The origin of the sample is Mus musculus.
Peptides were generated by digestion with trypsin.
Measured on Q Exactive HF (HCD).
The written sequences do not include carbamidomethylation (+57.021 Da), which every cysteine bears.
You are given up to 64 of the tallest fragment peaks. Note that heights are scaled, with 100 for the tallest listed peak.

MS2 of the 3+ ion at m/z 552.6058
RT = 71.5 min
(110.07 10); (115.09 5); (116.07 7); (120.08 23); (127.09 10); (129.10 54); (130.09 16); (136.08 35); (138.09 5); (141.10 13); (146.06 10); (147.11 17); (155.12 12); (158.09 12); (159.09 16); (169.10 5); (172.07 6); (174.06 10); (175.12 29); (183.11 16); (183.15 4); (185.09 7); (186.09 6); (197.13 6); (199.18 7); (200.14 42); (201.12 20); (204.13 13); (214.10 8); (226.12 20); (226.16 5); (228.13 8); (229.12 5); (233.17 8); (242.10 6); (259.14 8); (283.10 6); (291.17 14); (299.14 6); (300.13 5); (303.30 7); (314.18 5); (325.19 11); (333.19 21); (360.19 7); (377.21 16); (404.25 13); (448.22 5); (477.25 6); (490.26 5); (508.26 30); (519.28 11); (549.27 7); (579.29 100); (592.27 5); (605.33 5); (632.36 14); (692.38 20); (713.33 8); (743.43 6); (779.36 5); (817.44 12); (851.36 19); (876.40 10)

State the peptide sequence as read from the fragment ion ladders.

Taking the precursor at m/z 552.6058 with its charge of 3+, we get a neutral mass of 1654.796 Da.

The y-ion series, read from the C-terminus, with a start of 19.018 (water plus a proton):
y1 175.12: +156.10 = R
y3 377.21: +202.09 = a gap that could be A + M, or T + T
y4 508.26: +131.05 = M
y5 579.29: +71.03 = A
y6 692.38: +113.09 = L/I
Beyond the last y ion, up to the whole peptide (MH+): 963.42 = a gap, left open

b ions read from the N-terminal end; the starting point is a proton (1.007):
b2 186.09: +185.08 = a gap that could be A + N, or G + Q
b3 314.18: +128.09 = K
b4 477.25: +163.07 = Y
b5 592.27: +115.02 = D
b? 851.36: +259.09 = a gap that could be C(+57.02) + V, or M + Q

Between the cleavages of b 851.36 and y 692.38, by the precursor mass: 113.07 = L/I

From these steps alone: [gap 185.08]KYD[gap 259.09]LLAM[gap 202.09]R. Any L could be I.

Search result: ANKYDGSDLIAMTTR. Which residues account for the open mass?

The gap of 185.08 is AN, calculated 185.080.
The gap of 259.09 is GSD, calculated 259.080.
The gap of 202.09 is TT, calculated 202.095.
Total: 1654.798 Da calculated, 1654.796 Da from the precursor.

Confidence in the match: strong, 90%
Fragment annotation:
mz,ion
136.08,immonium Y
158.09,a2
175.12,y1
186.09,b2
259.14,y2-NH3
314.18,b3
360.19,y3-NH3
377.21,y3
448.22,y12+++
477.25,b4
508.26,y4
579.29,y5
592.27,b5
692.38,y6
851.36,b8